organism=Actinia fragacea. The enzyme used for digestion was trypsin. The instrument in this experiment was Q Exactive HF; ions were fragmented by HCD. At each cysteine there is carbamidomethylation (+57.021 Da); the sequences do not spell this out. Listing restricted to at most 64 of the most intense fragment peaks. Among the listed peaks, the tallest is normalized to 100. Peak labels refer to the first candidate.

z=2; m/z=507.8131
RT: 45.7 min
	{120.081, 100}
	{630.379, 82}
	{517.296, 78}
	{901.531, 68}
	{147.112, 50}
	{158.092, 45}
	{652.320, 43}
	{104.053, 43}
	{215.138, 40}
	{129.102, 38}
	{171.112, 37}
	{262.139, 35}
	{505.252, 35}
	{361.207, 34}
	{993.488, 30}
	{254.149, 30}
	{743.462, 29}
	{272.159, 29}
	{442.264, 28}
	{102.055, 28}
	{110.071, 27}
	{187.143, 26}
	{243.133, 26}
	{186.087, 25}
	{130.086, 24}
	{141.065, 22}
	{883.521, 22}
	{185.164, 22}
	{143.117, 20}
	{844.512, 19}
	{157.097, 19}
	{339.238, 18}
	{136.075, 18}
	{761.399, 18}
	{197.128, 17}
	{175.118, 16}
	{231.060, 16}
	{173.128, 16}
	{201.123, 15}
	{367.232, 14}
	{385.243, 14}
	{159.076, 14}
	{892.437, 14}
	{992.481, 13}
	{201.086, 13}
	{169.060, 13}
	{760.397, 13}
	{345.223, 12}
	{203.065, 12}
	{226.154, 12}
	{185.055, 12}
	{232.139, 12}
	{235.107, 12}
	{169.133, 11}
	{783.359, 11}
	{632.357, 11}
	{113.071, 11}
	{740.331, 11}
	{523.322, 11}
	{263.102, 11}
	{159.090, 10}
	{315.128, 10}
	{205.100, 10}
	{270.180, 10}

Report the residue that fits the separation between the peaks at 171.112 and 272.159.
Here the gap is 101.047, a match for threonine (T) with its residue mass of 101.048.

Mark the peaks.
y_1-H2O (129.10), y_1-NH3 (130.09), a_2 (143.12), y_1 (147.11), b_2 (171.11), b_3-H2O (254.15), y_2 (262.14), internal LGV (270.18), b_3 (272.16), y_3 (361.21), b_4-H2O (367.23), b_4 (385.24), y_4-H2O (442.26), y_5 (517.30), y_6 (630.38), y_7 (743.46), y_8 (844.51), y_9-H2O (883.52), y_9 (901.53)

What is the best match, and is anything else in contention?
IGTLLGVVDK
How sure: 99%
Other possibilities: none close

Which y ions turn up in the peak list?
y1, y2, y3, y5, y6, y7, y8 and y9.

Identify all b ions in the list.
b2, b3 and b4.